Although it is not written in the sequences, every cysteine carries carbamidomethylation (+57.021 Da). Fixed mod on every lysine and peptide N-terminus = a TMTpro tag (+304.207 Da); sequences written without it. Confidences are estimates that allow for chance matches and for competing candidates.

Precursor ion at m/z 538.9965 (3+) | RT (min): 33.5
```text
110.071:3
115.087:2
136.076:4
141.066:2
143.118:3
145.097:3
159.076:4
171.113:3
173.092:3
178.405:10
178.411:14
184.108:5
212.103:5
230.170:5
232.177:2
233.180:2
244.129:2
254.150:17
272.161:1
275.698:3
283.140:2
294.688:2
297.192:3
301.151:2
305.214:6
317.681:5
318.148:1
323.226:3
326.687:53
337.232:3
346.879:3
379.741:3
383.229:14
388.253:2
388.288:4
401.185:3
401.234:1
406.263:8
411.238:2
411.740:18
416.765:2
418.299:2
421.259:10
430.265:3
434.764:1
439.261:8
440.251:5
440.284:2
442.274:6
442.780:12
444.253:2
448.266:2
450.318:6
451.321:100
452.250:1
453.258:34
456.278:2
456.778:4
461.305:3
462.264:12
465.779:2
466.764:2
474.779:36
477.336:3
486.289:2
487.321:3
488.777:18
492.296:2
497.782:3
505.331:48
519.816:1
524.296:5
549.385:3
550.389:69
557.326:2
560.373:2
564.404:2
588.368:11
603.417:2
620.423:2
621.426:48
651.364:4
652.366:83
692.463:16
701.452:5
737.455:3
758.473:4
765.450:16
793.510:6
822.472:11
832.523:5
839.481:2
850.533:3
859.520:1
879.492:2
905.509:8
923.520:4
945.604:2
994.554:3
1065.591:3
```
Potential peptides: {"TVM[+15.9949]LGTAAVK": "99%"}
Chemical formula: C59[13C]14H129N13[15N]4O20S | Theoretical neutral mass: 1613.9672 Da | Mass error: +0.3 ppm | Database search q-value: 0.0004 | Organism: Homo sapiens | Residues the ladder does not order: none
What each peak is: 451.32: y1, 652.37: b3, 550.39: y2, 621.43: y3, 505.33: b2, 254.15: int. LGT-18, 765.45: b4, 692.46: y4, 588.37: b3-64, 822.47: b5, 406.26: b1, 905.51: b6-18, 305.21: whole tag, 793.51: y5, 832.52: y6-18, 701.45: b4-64, 923.52: b6, 758.47: b5-64, 159.08: int. GT, 275.70: y2^2+, 143.12: int. LG-28, 737.46: a4, 173.09: int. TA, 477.34: a2, 850.53: y6, 487.32: b2-18, 145.10: int. TA-28, 171.11: int. LG, 1065.59: b8, 994.55: b7, 244.13: int. TAA, 388.25: y5-18^2+, 141.07: int. GT-18, 416.77: y6-18^2+, 945.60: y7-18, 301.15: int. GTAA, 603.42: y3-18, 272.16: int. LGT, 859.52: b6-64, 318.15: int. M[+15.9949]LG

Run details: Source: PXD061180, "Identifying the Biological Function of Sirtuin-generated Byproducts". Sample source (organism): Homo sapiens. Conditions of this sample: strain: HCT116; material: cell lysate; extract: soluble fraction after 48-58 °C heat gradient; multiplexed treatments: water control, O-acetyl-ADP-ribose, ADP-ribose, nicotinamide, NAD, AMP (1 mM each). Digestion enzyme: trypsin. Recorded with HCD fragmentation (instrument: Orbitrap Fusion Lumos).